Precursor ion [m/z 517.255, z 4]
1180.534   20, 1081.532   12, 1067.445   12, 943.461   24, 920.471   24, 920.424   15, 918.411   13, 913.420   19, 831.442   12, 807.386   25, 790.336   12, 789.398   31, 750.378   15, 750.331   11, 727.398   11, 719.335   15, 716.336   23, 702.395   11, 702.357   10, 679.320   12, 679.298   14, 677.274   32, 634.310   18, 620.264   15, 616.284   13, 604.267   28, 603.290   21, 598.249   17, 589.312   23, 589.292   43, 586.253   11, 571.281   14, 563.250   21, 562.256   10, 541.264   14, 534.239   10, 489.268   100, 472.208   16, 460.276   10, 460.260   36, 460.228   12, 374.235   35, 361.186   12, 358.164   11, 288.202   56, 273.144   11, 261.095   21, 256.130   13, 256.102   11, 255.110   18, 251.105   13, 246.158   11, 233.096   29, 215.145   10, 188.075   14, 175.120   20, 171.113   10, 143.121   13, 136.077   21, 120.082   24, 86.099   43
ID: MEGGGAEVHAQLPSLEGDLR
Probability correct: 0.90
Not ruled out: none close
Chemical formula: C86H140N26O31S | Theoretical neutral mass: 2064.9899 Da | Share of listed intensity explained: 28% | Bond coverage: 8 of 19 | Protein's organism: Homo sapiens | Stretches of unproven order: M1-E2, G3-Q11, S14-L15, G17-D18
Interpreted peaks:
| m/z | ion |
|---|---|
| 86.099 | immonium L/I |
| 175.120 | y1 |
| 233.096 | a2 |
| 261.095 | b2 |
| 288.202 | y2 |
| 460.260 | y4 |
| 534.239 | b11^2 |
| 571.281 | y5-18 |
| 589.292 | y5 |
| 789.398 | y7 |
| 1067.445 | b11 |
| 1180.534 | b12 |

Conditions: The sample was taken from Homo sapiens. Protease used: trypsin. MS used: TripleTOF 5600.